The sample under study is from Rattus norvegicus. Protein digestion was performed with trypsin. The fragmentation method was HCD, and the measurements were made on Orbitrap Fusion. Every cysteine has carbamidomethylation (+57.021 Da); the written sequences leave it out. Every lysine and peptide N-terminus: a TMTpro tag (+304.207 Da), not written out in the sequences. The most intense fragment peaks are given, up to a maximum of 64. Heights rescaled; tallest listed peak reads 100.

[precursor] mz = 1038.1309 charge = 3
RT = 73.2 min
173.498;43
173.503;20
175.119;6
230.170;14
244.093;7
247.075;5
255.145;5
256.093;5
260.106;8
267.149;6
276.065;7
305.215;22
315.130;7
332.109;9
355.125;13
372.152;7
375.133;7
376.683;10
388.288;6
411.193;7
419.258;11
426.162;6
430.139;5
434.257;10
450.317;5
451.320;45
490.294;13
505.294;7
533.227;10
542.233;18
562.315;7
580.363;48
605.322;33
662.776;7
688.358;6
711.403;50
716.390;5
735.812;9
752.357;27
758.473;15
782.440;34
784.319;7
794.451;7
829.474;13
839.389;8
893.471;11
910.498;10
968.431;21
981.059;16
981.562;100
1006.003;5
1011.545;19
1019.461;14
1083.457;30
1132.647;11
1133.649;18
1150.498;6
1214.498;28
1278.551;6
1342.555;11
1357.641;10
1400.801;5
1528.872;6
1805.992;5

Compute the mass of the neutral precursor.
Neutral mass = 3 × (m/z − 1.00728) = 3111.371 Da.

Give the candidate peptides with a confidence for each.
NADM[Oxidation]SEDMQQDAVDCATQAMEK
Estimated probability: 99%
Lower-ranked matches: none close

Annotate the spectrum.
711.40 [y(3)], 580.36 [y(2)], 451.32 [y(1)], 782.44 [y(4)], 605.32 [b(3)], 1083.46 [b(7)], 1214.50 [b(8)], 752.36 [b(4)], 305.22 [intact tag], 968.43 [b(6)], 1011.55 [y(6)], 1019.46 [b(7)-64], 490.29 [b(2)], 419.26 [b(1)], 1342.56 [b(9)], 893.47 [y(5)-17], 910.50 [y(5)], 1357.64 [y(9)], 332.11 [int(SED)], 839.39 [b(5)], 260.11 [int(MQ)], 244.09 [int(QD)], 315.13 [int(QDA)], 372.15 [int(QQD)], 375.13 [int(DMQ)], 276.07 [int(DC)], 1150.50 [b(8)-64], 688.36 [b(4)-64], 1278.55 [b(9)-64], 247.08 [int(DM)]

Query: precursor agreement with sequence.
The computed m/z is 1038.1323; the error is therefore -1.3 ppm.

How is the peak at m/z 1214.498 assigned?
Assignment for m/z 1214.498: b(8), i.e. the first 8 residues (NADMSEDM), charge 1+.